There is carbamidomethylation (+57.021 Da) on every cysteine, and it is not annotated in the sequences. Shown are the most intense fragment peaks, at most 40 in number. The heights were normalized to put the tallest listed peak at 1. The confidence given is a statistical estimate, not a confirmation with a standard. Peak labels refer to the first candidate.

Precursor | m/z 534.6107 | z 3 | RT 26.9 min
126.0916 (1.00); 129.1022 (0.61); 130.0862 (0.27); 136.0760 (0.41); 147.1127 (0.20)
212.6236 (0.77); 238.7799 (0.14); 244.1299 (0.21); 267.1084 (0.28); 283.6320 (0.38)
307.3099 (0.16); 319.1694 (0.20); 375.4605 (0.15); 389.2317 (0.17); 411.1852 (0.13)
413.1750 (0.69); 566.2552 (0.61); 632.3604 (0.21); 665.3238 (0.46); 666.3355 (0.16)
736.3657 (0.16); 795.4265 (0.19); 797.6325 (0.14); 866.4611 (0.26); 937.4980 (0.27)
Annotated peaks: {"147.1127": "y1", "632.3604": "y5", "795.4265": "y6", "866.4611": "y7", "937.4980": "y8", "267.1084": "b2", "566.2552": "b4", "283.6320": "b4 2+", "665.3238": "b5", "736.3657": "b6", "129.1022": "y1-H2O", "130.0862": "y1-NH3", "244.1299": "int(DK)", "126.0916": "imm K(ac)-NH3", "136.0760": "imm Y"}
Sequences that fit:
1) HEEK(ac)VAAYDKLEK	99%
PTMs: acetylation on K4
Molecular formula: C71H112N18O24
Matched intensity: 67%
Bonds covered: 7 of 12
Species: Homo sapiens
Stretches of unproven order: H1-E2, E3-K4, D9-E12

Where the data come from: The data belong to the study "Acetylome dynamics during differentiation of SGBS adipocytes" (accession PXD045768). The sample analysed here came from Homo sapiens. Proteins were digested with trypsin. Recorded on Q Exactive HF.